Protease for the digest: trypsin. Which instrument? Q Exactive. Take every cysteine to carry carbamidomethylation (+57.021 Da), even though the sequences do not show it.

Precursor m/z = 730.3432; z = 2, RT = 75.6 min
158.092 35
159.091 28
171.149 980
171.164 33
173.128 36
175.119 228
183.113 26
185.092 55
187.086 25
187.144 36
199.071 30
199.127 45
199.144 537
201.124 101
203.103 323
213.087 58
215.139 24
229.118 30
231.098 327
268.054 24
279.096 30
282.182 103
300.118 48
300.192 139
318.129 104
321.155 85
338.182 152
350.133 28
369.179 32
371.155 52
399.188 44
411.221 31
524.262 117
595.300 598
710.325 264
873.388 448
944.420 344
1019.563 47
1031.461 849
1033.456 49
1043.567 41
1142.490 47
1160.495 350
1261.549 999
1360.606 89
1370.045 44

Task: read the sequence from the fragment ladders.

Precursor neutral mass is 1458.672 Da (m/z 730.3432, charge state 2+).

With water plus a proton (19.018) as the starting point, the y ladder from the C-terminus reads:
y1 175.119: +156.101 = R
y2 338.182: +163.063 = Y
y3 524.262: +186.080 = W
y4 595.300: +71.038 = A
y5 710.325: +115.025 = D
y6 873.388: +163.063 = Y
y7 944.420: +71.032 = A
y8 1031.461: +87.041 = S
y9 1160.495: +129.034 = E
y10 1261.549: +101.054 = T
y11 1360.606: +99.057 = V
From the final y ion to the full peptide (MH+): 99.07 = V

b ladder from the N-terminus, baseline proton = 1.007:
b2 199.144: +198.137 = a mass that would fit V + V
b3 300.192: +101.048 = T

Result: VVTESAYDAWYR, 1458.678 Da (calculated).

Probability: 0.99
Ions assigned: y1-NH3 = 158.092, immonium W = 159.091, a2 = 171.149, internal VT-CO = 173.128, y1 = 175.119, internal VT-H2O = 183.113, b2 = 199.144, internal VT = 201.124, internal TE-CO = 203.103, internal TE-H2O = 213.087, internal TE = 231.098, internal YD = 279.096, b3-H2O = 282.182, internal TES-H2O = 300.118, b3 = 300.192, internal TES = 318.129, y2-NH3 = 321.155, y2 = 338.182, internal AYD = 350.133, b4-H2O = 411.221, y3 = 524.262, y4 = 595.300, y5 = 710.325, y6 = 873.388, y7 = 944.420, y8 = 1031.461, y9-H2O = 1142.490, y9 = 1160.495, y10 = 1261.549, y11 = 1360.606